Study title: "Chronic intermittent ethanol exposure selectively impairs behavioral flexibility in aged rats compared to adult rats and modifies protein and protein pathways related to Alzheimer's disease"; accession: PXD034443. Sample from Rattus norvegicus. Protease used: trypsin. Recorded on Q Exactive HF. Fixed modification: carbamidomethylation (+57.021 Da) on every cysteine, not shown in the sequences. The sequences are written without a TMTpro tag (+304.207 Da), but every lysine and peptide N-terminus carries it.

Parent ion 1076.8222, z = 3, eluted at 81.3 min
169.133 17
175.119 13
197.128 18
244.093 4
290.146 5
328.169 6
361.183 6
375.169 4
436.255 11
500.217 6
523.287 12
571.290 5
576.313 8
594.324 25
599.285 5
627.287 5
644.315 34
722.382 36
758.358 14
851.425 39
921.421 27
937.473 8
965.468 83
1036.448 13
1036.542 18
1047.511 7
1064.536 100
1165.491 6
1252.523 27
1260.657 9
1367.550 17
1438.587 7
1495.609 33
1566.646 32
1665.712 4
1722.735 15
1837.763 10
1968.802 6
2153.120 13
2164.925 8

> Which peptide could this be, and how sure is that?
MSAQENVPVMN(deam)GVAGADSEDYNPWADR
Probability: 0.99

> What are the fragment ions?
169.133	internal VP-CO
175.119	y1
197.128	internal VP
244.093	internal EN
290.146	y2
328.169	internal PVM
361.183	y3
436.255	b1
500.217	internal PVMN(deam)G
523.287	b2
576.313	b3-H2O
594.324	b3
599.285	internal PVMN(deam)GV
627.287	y5-NH3
644.315	y5
722.382	b4
758.358	y6
851.425	b5
921.421	y7
937.473	a6
965.468	b6
1036.448	y8
1036.542	a7
1047.511	b7-NH3
1064.536	b7
1165.491	y9
1252.523	y10
1260.657	b9
1367.550	y11
1438.587	y12
1495.609	y13
1566.646	y14
1665.712	y15
1722.735	y16
1837.763	y17
1968.802	y18
2164.925	y20

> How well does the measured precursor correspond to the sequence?
By calculation the m/z is 1076.8226, which means an error of -0.4 ppm.